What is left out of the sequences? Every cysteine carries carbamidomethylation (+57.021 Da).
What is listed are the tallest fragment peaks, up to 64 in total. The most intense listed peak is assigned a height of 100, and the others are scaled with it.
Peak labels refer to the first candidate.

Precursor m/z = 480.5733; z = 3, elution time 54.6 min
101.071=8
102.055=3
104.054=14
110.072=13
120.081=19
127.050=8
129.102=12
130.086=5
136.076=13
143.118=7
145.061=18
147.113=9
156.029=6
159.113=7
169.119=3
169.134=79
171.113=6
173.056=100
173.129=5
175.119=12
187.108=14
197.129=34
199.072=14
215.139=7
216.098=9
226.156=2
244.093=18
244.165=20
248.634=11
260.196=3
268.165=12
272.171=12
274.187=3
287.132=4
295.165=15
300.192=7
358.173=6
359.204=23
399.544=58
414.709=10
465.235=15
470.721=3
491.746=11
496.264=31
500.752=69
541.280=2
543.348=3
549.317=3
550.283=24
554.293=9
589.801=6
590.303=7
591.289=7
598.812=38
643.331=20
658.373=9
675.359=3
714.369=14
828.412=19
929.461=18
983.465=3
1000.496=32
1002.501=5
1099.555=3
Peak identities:
y1 +R: 175.119
y2 +P: 272.171
y3 +S: 359.204
y4 +H: 496.264
y4²⁺: 248.634
y5 +F: 643.331
y6 +A: 714.369
y7 +N: 828.412
y7²⁺: 414.709
y8 +T: 929.461
y8²⁺: 465.235
y9 +A: 1000.496
y9²⁺: 500.752
y10 +V: 1099.555
y10²⁺: 550.283
y11²⁺ +P: 598.812
y11³⁺: 399.544
b2 +DG: 173.056
b3 +A: 244.093
y9-NH3: 983.465
y9-H2O²⁺: 491.746
y10-H2O²⁺: 541.280
y11-NH3²⁺: 590.303
a2: 145.061
a3: 216.098
int. VA-CO: 143.118
int. PV-CO: 169.134
int. VA: 171.113
int. PV: 197.129
int. APV: 268.165
int. ATNA: 358.173
int. PVATNA: 554.293
imm(H): 110.072
imm(F): 120.081
Putative peptide: DGAPVATNAFHSPR (secure)
PTMs: none
Formula: C62H94N20O20
Matched intensity: 78%
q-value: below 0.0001
Protein match: GPI-anchor transamidase component PIGS (Pigs, Q6PD26)
Location: 342-355
Organism: Mus musculus
Measured neutral mass: 1438.698 Da
Residues whose order the peaks leave open: D1-G2

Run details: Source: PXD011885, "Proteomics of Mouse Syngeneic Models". Derived from Mus musculus. The sample: strain: MC38; tumor type: colorectal cancer; extract: membrane-enriched fraction. The protease used was trypsin. Precursors were fragmented using HCD; instrument: Q Exactive.